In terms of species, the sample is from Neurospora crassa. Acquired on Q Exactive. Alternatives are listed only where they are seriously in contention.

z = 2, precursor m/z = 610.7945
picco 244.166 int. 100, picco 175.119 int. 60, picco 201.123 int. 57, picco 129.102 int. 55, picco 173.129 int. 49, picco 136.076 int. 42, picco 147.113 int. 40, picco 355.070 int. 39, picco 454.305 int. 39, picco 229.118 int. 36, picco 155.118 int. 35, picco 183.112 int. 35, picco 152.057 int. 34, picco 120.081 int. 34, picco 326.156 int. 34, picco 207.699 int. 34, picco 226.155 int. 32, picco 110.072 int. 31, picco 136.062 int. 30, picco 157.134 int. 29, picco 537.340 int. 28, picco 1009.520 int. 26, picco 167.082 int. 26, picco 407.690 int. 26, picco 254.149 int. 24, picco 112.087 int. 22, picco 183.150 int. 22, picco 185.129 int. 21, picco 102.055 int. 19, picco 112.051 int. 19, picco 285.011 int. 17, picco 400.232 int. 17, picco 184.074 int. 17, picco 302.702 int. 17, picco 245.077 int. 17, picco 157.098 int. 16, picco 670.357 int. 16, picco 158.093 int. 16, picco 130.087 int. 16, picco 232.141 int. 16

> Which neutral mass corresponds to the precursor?
Multiplying (m/z − 1.00728) by 2 gives a neutral mass of 1219.574 Da.

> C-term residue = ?
Residue: lysine (K).

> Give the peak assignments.
y1 +K: 147.113
y2 +P: 244.166
y4 +PL: 454.305
b2 +ID: 229.118
y1-H2O: 129.102
y1-NH3: 130.087
y2-H2O: 226.155
y5-H3PO4: 537.340
y9-H3PO4: 1009.520
a2: 201.123
imm(E): 102.055

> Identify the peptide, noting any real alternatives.
IDEDIT[Phospho]PLPK (99%)

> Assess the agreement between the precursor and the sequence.
m/z calculated: 610.7941. Resulting error: +0.6 ppm.